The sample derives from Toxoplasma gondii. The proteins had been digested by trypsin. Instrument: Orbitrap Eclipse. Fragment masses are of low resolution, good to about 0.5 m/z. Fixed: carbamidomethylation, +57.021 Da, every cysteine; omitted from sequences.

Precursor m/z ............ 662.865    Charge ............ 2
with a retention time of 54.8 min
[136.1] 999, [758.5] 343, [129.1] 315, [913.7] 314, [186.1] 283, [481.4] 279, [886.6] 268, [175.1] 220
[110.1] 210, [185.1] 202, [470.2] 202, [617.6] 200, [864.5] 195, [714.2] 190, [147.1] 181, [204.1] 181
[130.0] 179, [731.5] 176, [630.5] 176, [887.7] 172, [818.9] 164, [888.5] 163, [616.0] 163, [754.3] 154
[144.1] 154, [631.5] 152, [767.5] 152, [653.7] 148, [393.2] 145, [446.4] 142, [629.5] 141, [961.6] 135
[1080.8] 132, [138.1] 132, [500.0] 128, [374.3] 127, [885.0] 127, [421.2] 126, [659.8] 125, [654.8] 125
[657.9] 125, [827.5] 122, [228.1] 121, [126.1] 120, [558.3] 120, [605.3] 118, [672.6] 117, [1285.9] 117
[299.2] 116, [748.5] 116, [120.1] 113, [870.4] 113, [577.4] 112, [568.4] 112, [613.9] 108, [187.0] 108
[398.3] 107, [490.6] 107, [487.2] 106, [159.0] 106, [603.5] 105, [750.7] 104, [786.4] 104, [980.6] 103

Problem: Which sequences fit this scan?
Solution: EPLVQEAALAAGR, probability 99%

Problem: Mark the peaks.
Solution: 175.1 (y1+); 374.3 (y4+); 487.2 (y5+); 558.3 (y6+); 629.5 (y7+); 758.5 (y8+); 886.6 (y9+); 767.5 (b7+); 421.2 (b4-H2O+); 887.7 (y9+ 13C)

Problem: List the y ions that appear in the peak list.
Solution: y1, y4, y5, y6, y7, y8 and y9.

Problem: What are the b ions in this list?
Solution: b7.